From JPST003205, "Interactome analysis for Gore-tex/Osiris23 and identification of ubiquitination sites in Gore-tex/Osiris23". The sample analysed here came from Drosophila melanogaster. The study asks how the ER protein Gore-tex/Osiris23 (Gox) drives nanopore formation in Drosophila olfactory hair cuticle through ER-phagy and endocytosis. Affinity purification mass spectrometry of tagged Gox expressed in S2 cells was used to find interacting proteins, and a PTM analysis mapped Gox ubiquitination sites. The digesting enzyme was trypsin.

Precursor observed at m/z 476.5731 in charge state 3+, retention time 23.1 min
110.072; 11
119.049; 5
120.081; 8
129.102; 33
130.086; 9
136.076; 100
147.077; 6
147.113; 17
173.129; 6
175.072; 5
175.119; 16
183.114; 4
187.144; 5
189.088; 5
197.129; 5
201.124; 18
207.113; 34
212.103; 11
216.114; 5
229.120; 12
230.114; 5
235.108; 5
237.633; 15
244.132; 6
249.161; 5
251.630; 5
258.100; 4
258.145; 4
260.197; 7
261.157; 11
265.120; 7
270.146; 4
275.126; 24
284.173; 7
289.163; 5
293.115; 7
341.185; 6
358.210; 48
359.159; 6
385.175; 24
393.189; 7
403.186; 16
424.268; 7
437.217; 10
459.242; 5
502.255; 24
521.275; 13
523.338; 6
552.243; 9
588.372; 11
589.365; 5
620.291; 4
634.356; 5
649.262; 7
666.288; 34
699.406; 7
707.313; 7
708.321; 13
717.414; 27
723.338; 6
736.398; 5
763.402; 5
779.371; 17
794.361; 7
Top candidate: HHQVYELYPNK [0.99]
Formula: C66H94N18O18
Calculated monoisotopic mass: 1426.6993 Da
Intensity explained: 50%
Bond coverage: 9 of 10
Measured neutral mass: 1426.697 Da
Explained peaks:
| m/z | ion |
|---|---|
| 147.113 | y1+ |
| 261.157 | y2+ |
| 358.210 | y3+ |
| 521.275 | y4+ |
| 634.356 | y5+ |
| 763.402 | y6+ |
| 275.126 | b2+ |
| 403.186 | b3+ |
| 502.255 | b4+ |
| 251.630 | b4++ |
| 794.361 | b6+ |
| 129.102 | y1-H2O+ |
| 130.086 | y1-NH3+ |
| 244.132 | y2-NH3+ |
| 341.185 | y3-NH3+ |
| 385.175 | b3-H2O+ |
| 212.103 | PN internal |
| 265.120 | YE-CO internal |
| 293.115 | YE internal |
| 110.072 | Imm-H |
| 136.076 | Imm-Y |
Looks chimeric with: SSLNDFDR, charge 2, m/z 477.22; its peaks: b2+ 175.072, y1+ 175.119, y3+ 437.217, y4+ 552.243, y5+ 666.288, y6+ 779.371